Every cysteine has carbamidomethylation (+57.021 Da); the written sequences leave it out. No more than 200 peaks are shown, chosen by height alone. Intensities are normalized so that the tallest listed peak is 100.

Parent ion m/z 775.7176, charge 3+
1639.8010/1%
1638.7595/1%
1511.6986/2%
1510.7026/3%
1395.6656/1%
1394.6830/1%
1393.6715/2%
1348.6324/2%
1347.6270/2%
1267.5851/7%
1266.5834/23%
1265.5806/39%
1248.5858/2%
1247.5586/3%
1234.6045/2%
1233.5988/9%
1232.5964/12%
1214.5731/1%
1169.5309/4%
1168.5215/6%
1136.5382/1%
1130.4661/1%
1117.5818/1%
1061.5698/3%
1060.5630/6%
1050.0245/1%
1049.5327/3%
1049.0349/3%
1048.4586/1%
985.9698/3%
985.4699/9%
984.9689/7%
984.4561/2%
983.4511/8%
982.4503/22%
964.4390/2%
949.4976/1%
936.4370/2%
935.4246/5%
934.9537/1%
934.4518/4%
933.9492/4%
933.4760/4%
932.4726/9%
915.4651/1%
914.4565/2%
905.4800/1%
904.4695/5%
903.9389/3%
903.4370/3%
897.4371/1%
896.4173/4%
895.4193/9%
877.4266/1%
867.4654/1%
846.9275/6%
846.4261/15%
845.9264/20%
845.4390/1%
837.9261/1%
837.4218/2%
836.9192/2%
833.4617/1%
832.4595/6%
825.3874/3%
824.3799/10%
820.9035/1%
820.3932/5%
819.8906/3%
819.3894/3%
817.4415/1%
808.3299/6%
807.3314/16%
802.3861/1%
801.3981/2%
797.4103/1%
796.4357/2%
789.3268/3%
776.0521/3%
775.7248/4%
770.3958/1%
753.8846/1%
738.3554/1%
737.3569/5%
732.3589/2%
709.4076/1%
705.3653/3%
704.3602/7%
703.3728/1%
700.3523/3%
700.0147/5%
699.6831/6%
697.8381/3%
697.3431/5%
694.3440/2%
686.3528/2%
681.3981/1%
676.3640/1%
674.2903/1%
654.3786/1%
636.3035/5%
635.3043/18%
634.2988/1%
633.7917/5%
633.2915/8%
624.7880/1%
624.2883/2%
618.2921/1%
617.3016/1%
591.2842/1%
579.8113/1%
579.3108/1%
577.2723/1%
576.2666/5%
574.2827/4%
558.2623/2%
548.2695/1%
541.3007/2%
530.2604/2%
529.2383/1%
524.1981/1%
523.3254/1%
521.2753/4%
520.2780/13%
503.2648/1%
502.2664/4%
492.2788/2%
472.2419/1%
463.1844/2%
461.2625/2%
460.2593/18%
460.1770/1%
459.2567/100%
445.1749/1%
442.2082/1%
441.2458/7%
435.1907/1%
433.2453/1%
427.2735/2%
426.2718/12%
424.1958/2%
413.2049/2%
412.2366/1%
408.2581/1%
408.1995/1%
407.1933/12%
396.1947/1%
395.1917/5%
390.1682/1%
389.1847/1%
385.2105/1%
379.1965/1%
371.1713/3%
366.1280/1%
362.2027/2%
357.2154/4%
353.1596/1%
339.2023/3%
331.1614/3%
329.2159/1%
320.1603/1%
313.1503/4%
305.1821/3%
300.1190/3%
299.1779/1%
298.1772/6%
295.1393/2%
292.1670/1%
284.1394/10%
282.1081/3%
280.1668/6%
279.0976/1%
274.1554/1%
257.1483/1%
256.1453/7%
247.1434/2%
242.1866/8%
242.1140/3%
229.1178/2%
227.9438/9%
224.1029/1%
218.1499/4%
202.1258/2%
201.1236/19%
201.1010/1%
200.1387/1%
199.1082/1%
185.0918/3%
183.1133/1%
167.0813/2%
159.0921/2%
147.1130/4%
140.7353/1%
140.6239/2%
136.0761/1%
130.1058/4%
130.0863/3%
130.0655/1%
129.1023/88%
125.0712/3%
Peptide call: DIKYDPSLKPWSASYDPGSAK [firm, 99%]
Modified residues: none | Calculated monoisotopic mass: 2324.1325 Da | Error: -0.6 ppm | Explained intensity: 79% | Backbone bonds with an ion: 19 of 20 | Observed mass: 2324.131 Da
Labelled peaks:
- y5, 459.2567
- y1-H2O, 129.1023
- y12, 1265.5806
- y12 isotope, 1266.5834
- y10, 982.4503
- y16++, 845.9264
- a2, 201.1236
- y5 isotope, 460.2593
- b5, 635.3043
- y16++ isotope, 846.4261
- b4, 520.2780
- internal-PSLK, 426.2718
- internal-KYD, 407.1933
- internal-PW, 284.1394
- y8, 824.3799
- y9, 895.4193
- y18++ isotope, 985.4699
- b8, 932.4726
- y10 isotope, 983.4511
- internal-IK, 242.1866
- y12++, 633.2915
- y5-H2O, 441.2458
- y12 2nd isotope, 1267.5851
- internal-PW-CO, 256.1453
- a6, 704.3602
- y18++, 984.9689
- internal-PSL, 298.1772
- internal-PSL-H2O, 280.1668
- y16++ 2nd isotope, 846.9275
- y19+++, 699.6831
- y11, 1168.5215
- b9, 1060.5630
- y13++, 697.3431
- y19+++ isotope, 700.0147
- y12++ isotope, 633.7917
- b5 isotope, 636.3035
- y7, 737.3569
- y6, 574.2827
- internal-PGSA, 313.1503
- b16++ isotope, 934.4518
- b8 isotope, 933.4760
- y2, 218.1499
- b16++, 933.9492
- y11 isotope, 1169.5309
- b3, 357.2154
- y1, 147.1130
- y9 isotope, 896.4173
- y1-H2O isotope, 130.1058
- b4-H2O, 502.2664
- b9 isotope, 1061.5698
- internal-DPS-H2O, 282.1081
- internal-PWS, 371.1713
- y17++, 903.4370
- internal-PS, 185.0918
- y3, 305.1821
- b7, 819.3894
- y8 isotope, 825.3874
- y12-H2O, 1247.5586
- y18++ 2nd isotope, 985.9698
- y19+++ 2nd isotope, 700.3523
- a6 isotope, 705.3653
- internal-DPS, 300.1190
- internal-PGS, 242.1140
- b3-H2O, 339.2023
- y17++ isotope, 903.9389
- y1-NH3, 130.0863
- internal-PS-H2O, 167.0813
- internal-DPSL, 413.2049
- y4, 362.2027
- y12-H2O++, 624.2883
- y13, 1393.6715
- y16-H2O++, 836.9192
- a2 isotope, 202.1258
- y16-H2O++ isotope, 837.4218
- y5 2nd isotope, 461.2625
- b8-H2O, 914.4565
- a4, 492.2788
- y10 2nd isotope, 984.4561
- b2, 229.1178
- y10-H2O, 964.4390
- internal-PSLK isotope, 427.2735
- b6, 732.3589
- internal-YDPS, 463.1844
- immonium W, 159.0921
- y7 isotope, 738.3554
- y12++ 2nd isotope, 634.2988
- y14++, 753.8846
- internal-PSLKP, 523.3254
- b8-H2O isotope, 915.4651
- b10++, 579.3108
- internal-KYD isotope, 408.1995
- internal-PSLKPW, 709.4076
- internal-KY, 292.1670
- internal-PWS-H2O, 353.1596
- internal-PW-CO isotope, 257.1483
- b16++ 2nd isotope, 934.9537
- b4-H2O isotope, 503.2648
- internal-KPW, 412.2366
- b5-H2O, 617.3016
- immonium Y, 136.0761
- internal-SYD, 366.1280
- internal-PSL isotope, 299.1779
- y2-H2O, 200.1387
- internal-PWSA, 442.2082
- internal-YD, 279.0976
- y15++, 797.4103
- y13 isotope, 1394.6830
- a3, 329.2159
- internal-PGS-H2O, 224.1029
- b10++ isotope, 579.8113
- internal-PWSAS, 529.2383
- y12-H2O++ isotope, 624.7880
- y16-H2O++ 2nd isotope, 837.9261

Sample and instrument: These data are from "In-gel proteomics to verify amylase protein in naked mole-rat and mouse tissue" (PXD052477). The study's record names Mus musculus and Heterocephalus glaber. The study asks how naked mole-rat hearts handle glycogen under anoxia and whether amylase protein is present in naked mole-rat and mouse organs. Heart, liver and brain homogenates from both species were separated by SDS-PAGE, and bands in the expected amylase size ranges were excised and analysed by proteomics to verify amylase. Recorded for this sample: extract: in-gel tryptic digest. The protein sample was treated with trypsin for digestion. Acquired on Orbitrap Exploris 480 with HCD.